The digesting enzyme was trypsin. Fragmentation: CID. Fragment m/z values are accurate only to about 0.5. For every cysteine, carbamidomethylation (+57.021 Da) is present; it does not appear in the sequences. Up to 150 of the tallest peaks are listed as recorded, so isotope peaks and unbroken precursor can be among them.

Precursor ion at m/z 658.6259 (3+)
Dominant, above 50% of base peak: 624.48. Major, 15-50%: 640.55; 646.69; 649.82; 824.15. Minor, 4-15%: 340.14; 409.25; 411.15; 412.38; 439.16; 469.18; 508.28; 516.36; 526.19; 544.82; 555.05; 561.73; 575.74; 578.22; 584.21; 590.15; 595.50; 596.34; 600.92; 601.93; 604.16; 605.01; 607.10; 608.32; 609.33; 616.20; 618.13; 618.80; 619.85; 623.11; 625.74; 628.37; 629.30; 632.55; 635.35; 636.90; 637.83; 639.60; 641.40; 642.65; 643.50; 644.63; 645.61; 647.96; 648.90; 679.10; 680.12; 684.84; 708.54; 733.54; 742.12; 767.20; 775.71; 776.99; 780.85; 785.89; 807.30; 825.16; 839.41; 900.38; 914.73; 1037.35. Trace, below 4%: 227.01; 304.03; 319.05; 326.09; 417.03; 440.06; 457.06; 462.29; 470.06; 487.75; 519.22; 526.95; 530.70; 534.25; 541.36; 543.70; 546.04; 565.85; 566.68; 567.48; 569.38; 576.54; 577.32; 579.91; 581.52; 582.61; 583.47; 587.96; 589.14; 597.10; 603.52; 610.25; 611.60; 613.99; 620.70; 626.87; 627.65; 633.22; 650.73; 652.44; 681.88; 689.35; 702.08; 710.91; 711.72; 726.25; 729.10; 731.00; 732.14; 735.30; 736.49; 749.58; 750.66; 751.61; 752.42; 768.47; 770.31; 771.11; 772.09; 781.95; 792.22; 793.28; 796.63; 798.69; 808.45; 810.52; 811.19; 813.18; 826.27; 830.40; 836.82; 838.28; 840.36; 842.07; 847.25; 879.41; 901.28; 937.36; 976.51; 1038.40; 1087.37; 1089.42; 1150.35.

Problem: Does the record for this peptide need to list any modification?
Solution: Modifications to report: none.

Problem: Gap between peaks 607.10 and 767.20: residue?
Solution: The gap equals 160.10 and corresponds to cysteine (C) with carbamidomethylation, which has a residue mass of 160.03.

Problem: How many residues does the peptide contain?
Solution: Peptide length = 17 residues.

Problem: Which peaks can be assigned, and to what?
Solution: y11-H2O 2+ 640.55 | y7 824.15 | y11 2+ 649.82 | b11 2+ 604.16 | y6 767.20 | y5 607.10 | b9 1037.35 | y7 iso1 825.16 | b9 iso1 1038.40 | y8 937.36

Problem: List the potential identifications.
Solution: KEFVDGMTELGCDSTER
Assignment confidence: 99%

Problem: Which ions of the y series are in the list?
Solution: y5, y6, y7, y8 and y11.

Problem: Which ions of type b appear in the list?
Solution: b9 and b11.

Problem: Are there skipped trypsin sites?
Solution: missed=1; after K1.

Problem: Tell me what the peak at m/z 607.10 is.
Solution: m/z 607.10: y5, the last 5 residues (DSTER), charge 1+.